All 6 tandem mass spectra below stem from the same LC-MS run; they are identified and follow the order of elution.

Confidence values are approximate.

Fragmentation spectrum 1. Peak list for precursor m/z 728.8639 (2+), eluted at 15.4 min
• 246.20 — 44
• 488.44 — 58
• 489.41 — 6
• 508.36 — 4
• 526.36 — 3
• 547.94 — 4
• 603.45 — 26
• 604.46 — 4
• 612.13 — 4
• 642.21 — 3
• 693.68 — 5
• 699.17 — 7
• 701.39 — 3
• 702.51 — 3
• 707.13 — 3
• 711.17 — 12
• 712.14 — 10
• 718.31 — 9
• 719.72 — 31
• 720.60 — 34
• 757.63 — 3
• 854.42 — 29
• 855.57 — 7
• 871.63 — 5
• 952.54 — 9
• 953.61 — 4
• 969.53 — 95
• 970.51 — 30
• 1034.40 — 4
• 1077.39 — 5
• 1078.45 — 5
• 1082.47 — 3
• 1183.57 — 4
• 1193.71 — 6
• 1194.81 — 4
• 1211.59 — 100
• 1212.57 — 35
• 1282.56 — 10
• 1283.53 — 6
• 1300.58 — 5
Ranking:
1. AYKYGRDDIEAR (99%)
Chemical formula: C63H97N19O21
Intensity explained: 85%
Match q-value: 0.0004
Fragment annotation: y2+ 246.20 | y4+ 488.44 | y4+ isotope 489.41 | b4-H2O+ 508.36 | b4+ 526.36 | y9++ 547.94 | y5+ 603.45 | y5+ isotope 604.46 | y10++ 612.13 | y11++ 693.68 | y6-NH3+ 701.39 | y6+ 718.31 | p-H2O++ 719.72 | b7+ 854.42 | b7+ isotope 855.57 | b8-NH3+ 952.54 | b8-NH3+ isotope 953.61 | b8+ 969.53 | b8+ isotope 970.51 | y9-NH3+ 1077.39 | b9+ 1082.47 | a10+ 1183.57 | b10-H2O+ 1193.71 | b10-H2O+ isotope 1194.81 | b10+ 1211.59 | b10+ isotope 1212.57 | b11+ 1282.56 | b11+ isotope 1283.53

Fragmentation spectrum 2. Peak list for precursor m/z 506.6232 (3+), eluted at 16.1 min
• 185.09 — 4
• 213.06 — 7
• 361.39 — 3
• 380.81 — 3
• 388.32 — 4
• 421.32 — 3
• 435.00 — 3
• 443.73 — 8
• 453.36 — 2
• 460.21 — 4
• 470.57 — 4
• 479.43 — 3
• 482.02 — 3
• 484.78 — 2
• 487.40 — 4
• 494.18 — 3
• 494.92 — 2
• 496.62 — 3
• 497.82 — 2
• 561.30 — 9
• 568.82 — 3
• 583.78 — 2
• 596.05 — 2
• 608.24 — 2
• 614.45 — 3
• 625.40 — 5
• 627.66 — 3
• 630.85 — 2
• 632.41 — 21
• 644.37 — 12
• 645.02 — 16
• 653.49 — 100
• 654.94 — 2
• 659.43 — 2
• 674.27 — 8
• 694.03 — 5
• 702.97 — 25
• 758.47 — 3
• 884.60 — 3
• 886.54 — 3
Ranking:
1. IVDKGTSGQATVTIK (99%)
Chemical formula: C65H116N18O23
Intensity explained: 66%
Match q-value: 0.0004
Fragment annotation: a2+ 185.09 | b2+ 213.06 | y3+ 361.39 | y7++ 380.81 | y4+ 460.21 | b10++ 479.43 | y5+ 561.30 | y12++ 596.05 | y6+ 632.41 | y13-H2O++ 644.37 | y13++ 653.49 | y14++ 702.97 | b8+ 758.47

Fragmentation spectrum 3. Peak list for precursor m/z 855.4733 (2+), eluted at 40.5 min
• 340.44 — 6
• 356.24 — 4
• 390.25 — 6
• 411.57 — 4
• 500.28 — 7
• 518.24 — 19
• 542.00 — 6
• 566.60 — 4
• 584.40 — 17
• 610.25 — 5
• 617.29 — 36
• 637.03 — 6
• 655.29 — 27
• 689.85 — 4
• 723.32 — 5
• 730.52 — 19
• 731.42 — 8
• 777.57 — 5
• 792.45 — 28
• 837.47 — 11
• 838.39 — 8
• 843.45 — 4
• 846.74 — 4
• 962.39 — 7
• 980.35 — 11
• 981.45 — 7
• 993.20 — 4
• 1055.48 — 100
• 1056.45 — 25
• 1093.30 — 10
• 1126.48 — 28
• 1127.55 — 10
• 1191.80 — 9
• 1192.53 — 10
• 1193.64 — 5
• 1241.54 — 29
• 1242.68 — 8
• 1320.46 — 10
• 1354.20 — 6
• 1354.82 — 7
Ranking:
1. LLELDAPDIIVQNEK (99%)
Chemical formula: C76H128N18O26
Intensity explained: 78%
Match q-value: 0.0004
Fragment annotation: b3+ 356.24 | y3+ 390.25 | y4-H2O+ 500.28 | y4+ 518.24 | b5+ 584.40 | y5+ 617.29 | b6+ 655.29 | y6+ 730.52 | y6+ isotope 731.42 | y7+ 843.45 | b9-H2O+ 962.39 | b9+ 980.35 | b9+ isotope 981.45 | y9+ 1055.48 | y9+ isotope 1056.45 | b10+ 1093.30 | y10+ 1126.48 | y10+ isotope 1127.55 | b11+ 1192.53 | b11+ isotope 1193.64 | y11+ 1241.54 | y11+ isotope 1242.68 | b12+ 1320.46 | y12+ 1354.82

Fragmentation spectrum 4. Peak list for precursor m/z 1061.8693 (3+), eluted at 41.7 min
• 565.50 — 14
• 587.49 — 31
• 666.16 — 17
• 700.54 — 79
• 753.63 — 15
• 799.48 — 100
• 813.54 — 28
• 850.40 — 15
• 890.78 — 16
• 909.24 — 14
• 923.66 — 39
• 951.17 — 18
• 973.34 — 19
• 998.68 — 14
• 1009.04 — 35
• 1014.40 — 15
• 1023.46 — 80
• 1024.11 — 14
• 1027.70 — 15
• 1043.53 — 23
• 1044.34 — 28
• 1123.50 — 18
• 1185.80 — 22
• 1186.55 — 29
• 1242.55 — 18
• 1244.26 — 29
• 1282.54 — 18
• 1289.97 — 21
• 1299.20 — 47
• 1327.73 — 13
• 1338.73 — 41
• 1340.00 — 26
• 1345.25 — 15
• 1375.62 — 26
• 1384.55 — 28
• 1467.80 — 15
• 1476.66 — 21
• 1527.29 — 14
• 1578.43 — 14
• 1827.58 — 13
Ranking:
1. VTFTTDGHGTLNGNTDDVVTDPILIGNAIGR (90%)
Chemical formula: C136H219N39O49
Intensity explained: 52%
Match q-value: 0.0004
Fragment annotation: y6+ 587.49 | y7+ 700.54 | y8+ 813.54 | b18++ 923.66 | b19++ 973.34 | b20-H2O++ 1014.40 | b20++ or y10+ 1023.46 | y20++ 1027.70 | b23++ 1186.55 | b24++ 1242.55 | b25++ 1299.20 | b26++ 1327.73 | y13+ 1338.73 | b27-H2O++ 1375.62 | b27++ 1384.55 | b29-H2O++ 1467.80 | b29++ 1476.66

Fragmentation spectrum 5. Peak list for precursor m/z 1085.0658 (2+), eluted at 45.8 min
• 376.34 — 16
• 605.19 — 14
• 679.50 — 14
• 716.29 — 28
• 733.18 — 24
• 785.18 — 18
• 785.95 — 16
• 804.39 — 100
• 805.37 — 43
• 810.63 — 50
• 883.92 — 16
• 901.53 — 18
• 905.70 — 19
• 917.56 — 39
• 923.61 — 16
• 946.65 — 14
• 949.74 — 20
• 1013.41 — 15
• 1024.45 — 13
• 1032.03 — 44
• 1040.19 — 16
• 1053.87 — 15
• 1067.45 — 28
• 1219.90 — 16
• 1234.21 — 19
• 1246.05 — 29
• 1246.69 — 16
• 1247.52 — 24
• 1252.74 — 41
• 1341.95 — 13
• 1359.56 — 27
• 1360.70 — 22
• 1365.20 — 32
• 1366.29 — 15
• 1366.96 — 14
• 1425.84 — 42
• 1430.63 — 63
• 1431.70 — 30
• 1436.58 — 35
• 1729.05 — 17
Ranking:
1. VILDGAGIAIDDVLAQNDSNR (90%)
Chemical formula: C91H153N27O34
Intensity explained: 57%
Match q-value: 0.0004
Fragment annotation: y3+ 376.34 | y5+ 605.19 | y6-NH3+ or y13++ 716.29 | y6+ 733.18 | y7+ 804.39 | y7+ isotope 805.37 | b9+ 810.63 | b10-H2O+ 905.70 | y8+ 917.56 | b10+ 923.61 | y11+ 1246.69 | b13+ 1252.74 | y12+ 1359.56 | y12+ isotope 1360.70 | y13+ 1430.63 | y13+ isotope 1431.70 | b15+ 1436.58 | y17+ 1729.05

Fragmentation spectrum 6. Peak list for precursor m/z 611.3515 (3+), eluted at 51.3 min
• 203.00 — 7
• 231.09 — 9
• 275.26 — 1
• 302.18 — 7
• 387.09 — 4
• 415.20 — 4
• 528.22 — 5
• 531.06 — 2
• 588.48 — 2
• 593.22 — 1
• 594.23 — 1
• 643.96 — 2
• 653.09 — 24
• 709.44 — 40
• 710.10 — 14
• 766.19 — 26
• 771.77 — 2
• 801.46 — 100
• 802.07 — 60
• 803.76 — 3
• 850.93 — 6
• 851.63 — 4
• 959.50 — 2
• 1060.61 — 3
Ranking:
1. MVAILEDPFILVTDKK (90%)
Chemical formula: C85H142N18O24S
Intensity explained: 72%
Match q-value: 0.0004
Fragment annotation: a2+ 203.00 | b2+ 231.09 | y2+ 275.26 | b3+ 302.18 | b4+ 415.20 | b5+ 528.22 | y9++ 531.06 | y10++ 588.48 | y11-H2O++ 643.96 | y11++ 653.09 | y12++ 709.44 | y13++ 766.19 | y14++ 801.46 | y15++ 850.93 | y9+ 1060.61

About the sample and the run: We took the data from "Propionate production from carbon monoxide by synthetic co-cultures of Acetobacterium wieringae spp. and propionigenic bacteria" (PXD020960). Species listed for the study: Acetobacterium wieringae and Anaerotignum neopropionicum DSM 3847. Cell pellets lysed in SDS buffer with sonication; 60 µg protein run shortly on SDS-PAGE, lane cut into four slices, reduced, alkylated, in-gel trypsin digested, C18 cleanup; nanoLC C18 reversed phase, LTQ-Orbitrap XL positive mode, data-dependent CID MS/MS, label-free quantitation. Sample conditions: strain: Acetobacterium wieringae strain JM + Anaerotignum neopropionicum DSM 3847; material: cell pellet; treatment: carbon monoxide with 20 mM acetate; medium: basal medium with 1 mM formate, 0.1 g/L yeast extract, 20 mM acetate, CO/N2/CO2 (50:30:20) headspace; time: day 15; extract: SDS lysate, in-gel trypsin digest; fraction: gel slice 1. Proteins were digested with trypsin. MS2 fragmentation method: CID. Fragment masses are of low resolution, good to about 0.5 m/z.